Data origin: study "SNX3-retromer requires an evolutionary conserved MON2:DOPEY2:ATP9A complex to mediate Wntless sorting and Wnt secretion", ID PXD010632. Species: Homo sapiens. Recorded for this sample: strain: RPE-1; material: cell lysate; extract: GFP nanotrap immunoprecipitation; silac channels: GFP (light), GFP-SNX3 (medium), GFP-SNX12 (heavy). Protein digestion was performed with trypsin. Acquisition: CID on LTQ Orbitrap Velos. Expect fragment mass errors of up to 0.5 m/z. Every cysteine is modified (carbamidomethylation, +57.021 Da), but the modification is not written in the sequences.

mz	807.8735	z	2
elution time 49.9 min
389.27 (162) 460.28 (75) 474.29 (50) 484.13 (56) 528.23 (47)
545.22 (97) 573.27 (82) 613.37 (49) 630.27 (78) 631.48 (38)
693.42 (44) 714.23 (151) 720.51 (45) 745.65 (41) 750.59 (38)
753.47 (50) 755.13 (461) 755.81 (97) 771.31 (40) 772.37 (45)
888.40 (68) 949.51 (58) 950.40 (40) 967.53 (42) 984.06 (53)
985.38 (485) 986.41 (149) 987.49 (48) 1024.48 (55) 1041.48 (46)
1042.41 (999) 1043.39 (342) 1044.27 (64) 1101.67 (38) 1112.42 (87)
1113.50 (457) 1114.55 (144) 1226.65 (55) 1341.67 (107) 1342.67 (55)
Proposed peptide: LCDLAGPSSTESESR(+6), 0.99
Bonds covered: 8 of 14; Source protein: Brefeldin A-inhibited guanine nucleotide-exchange protein 3 (ARFGEF3, Q5TH69); Protein positions: 376-390; Taxon: Homo sapiens; Observed mass: 1613.732 Da
Peaks accounted for:
389.27 (162)[b3] 460.28 (75)[unknown] 474.29 (50)[a4] 484.13 (56)[unknown] 528.23 (47)[unknown]
545.22 (97)[a5] 573.27 (82)[b5] 613.37 (49)[y5] 630.27 (78)[b6] 631.48 (38)[unknown]
693.42 (44)[unknown] 714.23 (151)[y6] 720.51 (45)[unknown] 745.65 (41)[unknown] 750.59 (38)[unknown]
753.47 (50)[unknown] 755.13 (461)[unknown] 755.81 (97)[unknown] 771.31 (40)[unknown] 772.37 (45)[unknown]
888.40 (68)[y8] 949.51 (58)[unknown] 950.40 (40)[unknown] 967.53 (42)[y9-H2O] 984.06 (53)[unknown]
985.38 (485)[y9] 986.41 (149)[y9 M+1] 987.49 (48)[unknown] 1024.48 (55)[y10-H2O] 1041.48 (46)[unknown]
1042.41 (999)[y10] 1043.39 (342)[y10 M+1] 1044.27 (64)[unknown] 1101.67 (38)[unknown] 1112.42 (87)[unknown]
1113.50 (457)[y11] 1114.55 (144)[y11 M+1] 1226.65 (55)[y12] 1341.67 (107)[y13] 1342.67 (55)[y13 M+1]